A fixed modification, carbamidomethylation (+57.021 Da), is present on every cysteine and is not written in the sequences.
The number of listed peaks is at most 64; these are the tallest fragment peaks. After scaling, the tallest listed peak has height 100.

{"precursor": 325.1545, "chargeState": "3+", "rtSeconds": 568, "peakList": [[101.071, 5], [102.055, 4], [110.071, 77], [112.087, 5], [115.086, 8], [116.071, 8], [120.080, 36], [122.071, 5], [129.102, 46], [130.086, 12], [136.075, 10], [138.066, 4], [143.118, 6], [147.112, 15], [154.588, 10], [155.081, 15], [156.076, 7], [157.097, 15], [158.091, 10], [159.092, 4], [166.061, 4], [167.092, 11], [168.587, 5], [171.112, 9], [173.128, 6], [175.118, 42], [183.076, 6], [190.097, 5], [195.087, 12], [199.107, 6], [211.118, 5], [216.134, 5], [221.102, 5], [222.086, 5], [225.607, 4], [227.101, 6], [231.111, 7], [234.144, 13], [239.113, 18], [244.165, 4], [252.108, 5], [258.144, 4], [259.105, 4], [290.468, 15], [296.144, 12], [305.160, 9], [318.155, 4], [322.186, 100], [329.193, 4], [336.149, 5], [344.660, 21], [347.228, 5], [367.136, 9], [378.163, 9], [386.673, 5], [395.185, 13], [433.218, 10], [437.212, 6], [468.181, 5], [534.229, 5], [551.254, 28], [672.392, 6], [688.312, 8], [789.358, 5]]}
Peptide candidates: {"SPTHNDFR": 0.99}
Chemical formula: C41H60N14O14
Backbone bonds with an ion: 7 of 7
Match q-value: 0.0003
Source protein: low-specificity L-threonine aldolase (DASC09_050050, A0AAV5QSV1)
Order taken from the database: none
Assigned peaks: [(175.118, "y_1"), (322.186, "y_2"), (437.212, "y_3"), (551.254, "y_4"), (688.312, "y_5"), (344.660, "y_5 2+"), (789.358, "y_6"), (395.185, "y_6 2+"), (296.144, "y_7 3+"), (158.091, "y_1-NH3"), (305.160, "y_2-NH3"), (534.229, "y_4-NH3"), (336.149, "y_5-NH3 2+"), (386.673, "y_6-NH3 2+"), (157.097, "a_2"), (258.144, "a_3"), (171.112, "int. PT-CO"), (199.107, "int. PT"), (211.118, "int. TH-CO"), (221.102, "int. TH-H2O"), (239.113, "int. TH"), (252.108, "int. HN"), (367.136, "int. HND"), (468.181, "int. THND"), (110.071, "immonium H"), (112.087, "immonium R-NH3"), (120.080, "immonium F")]

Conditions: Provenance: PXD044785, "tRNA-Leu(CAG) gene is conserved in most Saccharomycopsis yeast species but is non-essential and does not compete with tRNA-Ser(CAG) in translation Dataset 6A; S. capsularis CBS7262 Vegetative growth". Sample species: Saccharomycopsis capsularis. Recorded for this sample: strain: CBS7262; material: cells; time: vegetative growth, 3 days; medium: YPD agar. The protease here was trypsin. How were the spectra acquired? On Q Exactive, using HCD.